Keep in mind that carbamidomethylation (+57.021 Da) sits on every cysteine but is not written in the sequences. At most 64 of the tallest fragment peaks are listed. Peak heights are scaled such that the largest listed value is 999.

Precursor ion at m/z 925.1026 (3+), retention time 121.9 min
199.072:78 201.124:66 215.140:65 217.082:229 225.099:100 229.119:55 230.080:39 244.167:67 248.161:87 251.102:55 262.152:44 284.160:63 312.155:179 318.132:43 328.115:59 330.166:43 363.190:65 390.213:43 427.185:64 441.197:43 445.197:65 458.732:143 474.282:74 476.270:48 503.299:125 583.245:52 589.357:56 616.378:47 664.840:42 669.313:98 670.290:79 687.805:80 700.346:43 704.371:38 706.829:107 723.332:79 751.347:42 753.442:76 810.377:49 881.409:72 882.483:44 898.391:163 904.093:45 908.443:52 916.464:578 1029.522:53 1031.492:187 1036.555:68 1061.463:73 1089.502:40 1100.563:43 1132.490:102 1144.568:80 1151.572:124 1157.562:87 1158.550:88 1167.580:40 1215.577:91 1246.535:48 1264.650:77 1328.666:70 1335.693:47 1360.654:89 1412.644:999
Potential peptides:
#1 HSTEQSLDYANQAIDAM[Oxidation]EHILQSR, very strong
PTMs: oxidation on M17; Elemental formula: C115H181N35O43S; Calculated monoisotopic mass: 2772.2773 Da; Mass error: +3.1 ppm; Explained intensity: 26%; Protein's organism: Caenorhabditis elegans; Measured neutral mass: 2772.286 Da; Order taken from the database: H1-S2, T3-Q5, L7-D8, S23-R24
Ion assignments: 262.152 -> y2; 390.213 -> y3; 503.299 -> y4; 616.378 -> y5; 753.442 -> y6; 882.483 -> y7; 1029.522 -> y8; 1100.563 -> y9; 1215.577 -> y10; 1328.666 -> y11; 664.840 -> y11^2+; 700.346 -> y12^2+; 225.099 -> b2; 583.245 -> b5; 670.290 -> b6; 898.391 -> b8; 1061.463 -> b9; 1132.490 -> b10; 1246.535 -> b11; 687.805 -> b12^2+; 723.332 -> b13^2+; 1036.555 -> y9-CH4SO; 318.132 -> int(STE)

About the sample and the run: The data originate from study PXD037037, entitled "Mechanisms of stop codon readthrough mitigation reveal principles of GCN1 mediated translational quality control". Species in the dataset: Caenorhabditis elegans and Homo sapiens. The proteins had been digested by trypsin. MS2 spectra: HCD, acquired on Q Exactive HF.